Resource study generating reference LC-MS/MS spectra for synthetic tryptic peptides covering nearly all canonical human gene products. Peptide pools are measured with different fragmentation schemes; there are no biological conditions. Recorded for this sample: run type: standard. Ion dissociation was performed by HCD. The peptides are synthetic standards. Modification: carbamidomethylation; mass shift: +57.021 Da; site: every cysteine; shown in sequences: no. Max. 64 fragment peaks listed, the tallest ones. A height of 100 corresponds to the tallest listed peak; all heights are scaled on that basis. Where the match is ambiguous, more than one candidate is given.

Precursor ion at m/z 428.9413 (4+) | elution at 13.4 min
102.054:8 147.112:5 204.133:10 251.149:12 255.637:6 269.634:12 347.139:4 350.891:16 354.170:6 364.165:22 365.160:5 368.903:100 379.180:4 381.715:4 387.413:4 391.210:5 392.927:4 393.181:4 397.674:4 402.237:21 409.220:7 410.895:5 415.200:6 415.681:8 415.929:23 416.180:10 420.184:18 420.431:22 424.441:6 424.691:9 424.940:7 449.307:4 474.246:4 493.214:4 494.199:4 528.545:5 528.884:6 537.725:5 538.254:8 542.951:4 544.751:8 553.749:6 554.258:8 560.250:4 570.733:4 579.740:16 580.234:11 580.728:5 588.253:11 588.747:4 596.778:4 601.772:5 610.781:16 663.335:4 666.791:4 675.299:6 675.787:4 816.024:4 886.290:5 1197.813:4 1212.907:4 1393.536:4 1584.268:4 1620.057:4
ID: IHTGETAHVCNECGK [very high, 99%]
Molecular formula: C68H109N23O25S2 | Calculated mass: 1711.7406 Da | Mass error: -2.6 ppm | Observed mass: 1711.736 Da | Order taken from the database: I1-H2, T3-G4, A7-C10
Identified fragments: 102.05 immonium E | 147.11 y1 | 204.13 y2 | 251.15 b2 | 269.63 b5(2+) | 347.14 y3-NH3 | 364.17 y3 | 391.21 b4-H2O | 409.22 b4 | 415.20 b8-H2O(2+) | 424.44 p-H2O(4+) | 424.69 p-NH3(4+) | 424.94 p-NH3(4+) isotope | 493.21 y4 | 537.73 y9(2+) | 538.25 b5 | 544.75 b10-H2O(2+) | 553.75 b10(2+) | 579.74 y10-NH3(2+) | 588.25 y10(2+) | 601.77 b11-H2O(2+) | 610.78 b11(2+) | 666.79 b12-NH3(2+) | 675.30 b12(2+)